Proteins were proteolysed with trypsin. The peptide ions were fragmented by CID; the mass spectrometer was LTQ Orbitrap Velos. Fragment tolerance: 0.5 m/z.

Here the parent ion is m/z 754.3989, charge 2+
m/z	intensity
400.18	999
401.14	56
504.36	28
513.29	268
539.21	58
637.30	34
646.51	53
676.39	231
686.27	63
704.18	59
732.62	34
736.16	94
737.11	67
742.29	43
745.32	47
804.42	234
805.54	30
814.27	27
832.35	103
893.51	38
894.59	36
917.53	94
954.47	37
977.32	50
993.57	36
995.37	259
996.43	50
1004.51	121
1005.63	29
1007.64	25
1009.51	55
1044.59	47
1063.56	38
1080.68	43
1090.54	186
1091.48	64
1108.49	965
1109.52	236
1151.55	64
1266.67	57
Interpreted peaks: 400.18 is y3 | 1108.49 is b10 | 513.29 is y4 | 995.37 is b9 | 1109.52 is b10 13C | 804.42 is y6 | 676.39 is y5 | 1090.54 is b10-H2O | 1004.51 is y8 | 832.35 is b8 | 917.53 is y7 | 1151.55 is y9 | 686.27 is b7-H2O | 704.18 is b7 | 1266.67 is y10 | 401.14 is y3 13C | 996.43 is b9 13C | 745.32 is parent-H2O 2+ | 805.54 is y6 13C | 1005.63 is y8 13C | 814.27 is b8-H2O
Rank 1: AAVDFSIQYIPQR
Confidence: 99%
Elemental formula: C69H106N18O20
Monoisotopic mass: 1506.7831 Da
Precursor neutral mass: 1506.783 Da
Residues whose order the peaks leave open: A1-V3, P11-R13